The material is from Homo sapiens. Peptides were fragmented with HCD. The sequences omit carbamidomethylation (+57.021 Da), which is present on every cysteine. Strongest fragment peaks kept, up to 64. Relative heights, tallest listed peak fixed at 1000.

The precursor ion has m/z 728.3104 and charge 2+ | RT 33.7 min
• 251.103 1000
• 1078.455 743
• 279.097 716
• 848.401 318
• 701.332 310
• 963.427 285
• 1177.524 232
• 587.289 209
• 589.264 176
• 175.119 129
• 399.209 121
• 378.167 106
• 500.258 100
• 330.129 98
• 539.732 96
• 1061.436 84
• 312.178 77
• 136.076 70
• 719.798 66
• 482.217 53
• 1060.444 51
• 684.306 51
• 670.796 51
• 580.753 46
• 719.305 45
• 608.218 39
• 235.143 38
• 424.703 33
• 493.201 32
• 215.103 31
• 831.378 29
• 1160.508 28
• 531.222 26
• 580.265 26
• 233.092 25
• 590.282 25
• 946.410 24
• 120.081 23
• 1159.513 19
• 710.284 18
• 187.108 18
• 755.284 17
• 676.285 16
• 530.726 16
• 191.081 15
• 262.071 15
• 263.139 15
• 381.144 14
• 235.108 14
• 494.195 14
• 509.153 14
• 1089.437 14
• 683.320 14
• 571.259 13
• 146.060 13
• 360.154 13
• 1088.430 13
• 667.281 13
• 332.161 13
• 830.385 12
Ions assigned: y1+ +R = 175.119, y2+ +H = 312.178, y3+ +S = 399.209, y4+ +T = 500.258, y5+ +S = 587.289, y6+ +N = 701.332, y7+ +F = 848.401, y7++ = 424.703, y8+ +D = 963.427, y8++ = 482.217, y9+ +D = 1078.455, y9++ = 539.732, y10+ +V = 1177.524, y10++ = 589.264, y11++ +Y = 670.796, b2+ +DY = 279.097, b3+ +V = 378.167, b5+ +DD = 608.218, b6+ +F = 755.284, y6-H2O+ = 683.320, y6-NH3+ = 684.306, y7-H2O+ = 830.385, y7-NH3+ = 831.378, y9-H2O+ = 1060.444, y9-NH3+ = 1061.436, y9-H2O++ = 530.726, y9-NH3++ = 531.222, y10-H2O+ = 1159.513, y10-H2O++ = 580.265, y10-NH3++ = 580.753, b3-H2O+ = 360.154, a2+ = 251.103, precursor-H2O++ = 719.305, precursor-NH3++ = 719.798, internal VD-CO = 187.108, internal VD = 215.103, internal YV-CO = 235.143, internal YV = 263.139, internal VDD = 330.129, imm F = 120.081, imm Y = 136.076
Top hit: DYVDDFNSTSHR 0.99
Modifications: none | Chemical formula: C61H86N18O24 | Bonds covered: 11 of 11 | Order taken from the database: none